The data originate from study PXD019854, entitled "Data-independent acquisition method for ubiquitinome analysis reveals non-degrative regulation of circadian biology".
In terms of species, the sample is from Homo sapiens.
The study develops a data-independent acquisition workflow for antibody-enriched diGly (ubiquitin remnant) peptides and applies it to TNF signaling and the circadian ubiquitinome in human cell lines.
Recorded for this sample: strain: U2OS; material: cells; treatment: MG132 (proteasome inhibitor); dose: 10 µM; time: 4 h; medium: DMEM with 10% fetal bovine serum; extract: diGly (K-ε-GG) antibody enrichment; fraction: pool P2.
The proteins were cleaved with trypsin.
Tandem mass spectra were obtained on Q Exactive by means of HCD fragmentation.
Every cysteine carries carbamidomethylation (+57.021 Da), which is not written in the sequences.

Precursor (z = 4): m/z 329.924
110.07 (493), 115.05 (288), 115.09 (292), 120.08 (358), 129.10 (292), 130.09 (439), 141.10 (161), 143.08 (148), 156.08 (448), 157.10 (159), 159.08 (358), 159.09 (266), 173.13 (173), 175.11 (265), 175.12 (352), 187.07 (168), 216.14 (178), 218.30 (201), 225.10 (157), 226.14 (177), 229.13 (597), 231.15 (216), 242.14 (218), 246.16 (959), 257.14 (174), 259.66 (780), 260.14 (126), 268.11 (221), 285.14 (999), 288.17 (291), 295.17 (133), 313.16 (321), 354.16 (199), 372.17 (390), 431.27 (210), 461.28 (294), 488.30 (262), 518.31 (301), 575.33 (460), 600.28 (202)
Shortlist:
* FHSLDAASK(+114.04)AR: near certain
Calculated mass: 1315.6633 Da | Matched intensity: 54% | Bonds covered: 7 of 10 | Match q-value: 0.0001 | Taxon: Homo sapiens | Precursor neutral mass: 1315.667 Da | Order not shown by the fragments: F1-H2, L4-D5
Peak assignments:
b2 285.14
y2 246.16
y2-NH3 229.13
immonium H 110.07
y4 575.33
b3 372.17
immonium F 120.08
AS internal 159.08
y1 175.12
AA-CO internal 115.09
y4 2+ 288.17
y3 488.30
b5 600.28
b3-H2O 354.16
a2 257.14
DA internal 187.07
HS internal 225.10
AA internal 143.08